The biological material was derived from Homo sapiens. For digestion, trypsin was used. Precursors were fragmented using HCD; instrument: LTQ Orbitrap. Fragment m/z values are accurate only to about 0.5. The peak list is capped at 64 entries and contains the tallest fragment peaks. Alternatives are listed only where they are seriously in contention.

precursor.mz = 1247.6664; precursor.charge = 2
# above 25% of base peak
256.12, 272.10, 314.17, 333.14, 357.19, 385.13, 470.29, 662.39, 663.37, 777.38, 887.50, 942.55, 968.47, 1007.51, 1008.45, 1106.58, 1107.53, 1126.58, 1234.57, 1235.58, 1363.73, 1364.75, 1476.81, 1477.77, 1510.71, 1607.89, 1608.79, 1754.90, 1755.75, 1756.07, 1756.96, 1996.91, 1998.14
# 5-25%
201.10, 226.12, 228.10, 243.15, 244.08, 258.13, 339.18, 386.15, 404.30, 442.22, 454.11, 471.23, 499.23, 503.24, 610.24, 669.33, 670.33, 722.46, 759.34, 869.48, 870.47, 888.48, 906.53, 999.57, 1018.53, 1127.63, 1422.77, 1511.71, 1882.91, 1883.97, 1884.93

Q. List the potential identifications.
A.
* LAAELNKFMLEKVTEDTSSVLR (99%)

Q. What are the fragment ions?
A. 228.10 a(3) | 256.12 b(3) | 357.19 a(4) | 385.13 b(4) | 386.15 b(4) iso1 | 470.29 a(5) | 662.39 y(6) | 663.37 y(6) iso1 | 722.46 b(7)-H2O | 759.34 y(7)-H2O | 777.38 y(7) | 869.48 b(8)-H2O | 887.50 b(8) | 906.53 y(8) | 1007.51 y(9) | 1008.45 y(9) iso1 | 1018.53 b(9) | 1106.58 y(10) | 1107.53 y(10) iso1 | 1234.57 y(11) | 1235.58 y(11) iso1 | 1363.73 y(12) | 1364.75 y(12) iso1 | 1476.81 y(13) | 1477.77 y(13) iso1 | 1607.89 y(14) | 1608.79 y(14) iso1 | 1754.90 y(15) | 1755.75 y(15) iso1 | 1882.91 y(16) | 1883.97 y(16) iso1 | 1996.91 y(17)